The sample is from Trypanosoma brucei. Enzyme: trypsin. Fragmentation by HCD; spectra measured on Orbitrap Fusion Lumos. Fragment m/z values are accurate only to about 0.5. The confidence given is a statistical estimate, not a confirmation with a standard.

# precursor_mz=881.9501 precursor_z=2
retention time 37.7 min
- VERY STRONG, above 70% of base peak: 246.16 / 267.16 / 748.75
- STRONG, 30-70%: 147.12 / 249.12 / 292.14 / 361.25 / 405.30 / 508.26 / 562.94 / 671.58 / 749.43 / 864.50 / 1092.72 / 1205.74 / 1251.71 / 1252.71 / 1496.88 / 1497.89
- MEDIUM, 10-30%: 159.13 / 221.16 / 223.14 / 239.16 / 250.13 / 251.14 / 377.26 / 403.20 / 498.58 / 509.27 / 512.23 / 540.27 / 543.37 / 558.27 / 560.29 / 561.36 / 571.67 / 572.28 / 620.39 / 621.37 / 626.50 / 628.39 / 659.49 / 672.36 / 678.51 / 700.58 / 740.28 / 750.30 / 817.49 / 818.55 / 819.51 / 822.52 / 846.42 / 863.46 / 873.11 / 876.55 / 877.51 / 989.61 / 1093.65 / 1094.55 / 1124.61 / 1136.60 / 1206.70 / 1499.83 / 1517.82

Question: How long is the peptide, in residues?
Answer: 16 amino acid residues.

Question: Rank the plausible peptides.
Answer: EHPGHLSQQAGLFDVK (99%)

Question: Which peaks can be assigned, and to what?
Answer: 147.12 -> y1 | 239.16 -> a2 | 246.16 -> y2 | 249.12 -> b2-H2O | 267.16 -> b2 | 361.25 -> y3 | 403.20 -> b4-H2O | 508.26 -> y4 | 509.27 -> y4 M+1 | 540.27 -> b5-H2O | 543.37 -> b10^2 | 558.27 -> b5 | 621.37 -> y5 | 628.39 -> b12^2 | 678.51 -> y6 | 700.58 -> y13^2 | 748.75 -> y14^2 | 749.43 -> y7 | 750.30 -> y7 M+1 | 817.49 -> y15^2 | 873.11 -> precursor-H2O^2 | 877.51 -> y8 | 1092.72 -> y10 | 1093.65 -> y10 M+1 | 1124.61 -> b11-H2O | 1205.74 -> y11 | 1206.70 -> y11 M+1 | 1496.88 -> y14 | 1497.89 -> y14 M+1 | 1499.83 -> b14-H2O | 1517.82 -> b14

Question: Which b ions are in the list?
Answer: b2, b5, b10, b12 and b14.

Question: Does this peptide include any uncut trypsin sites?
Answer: Missed cleavages: none.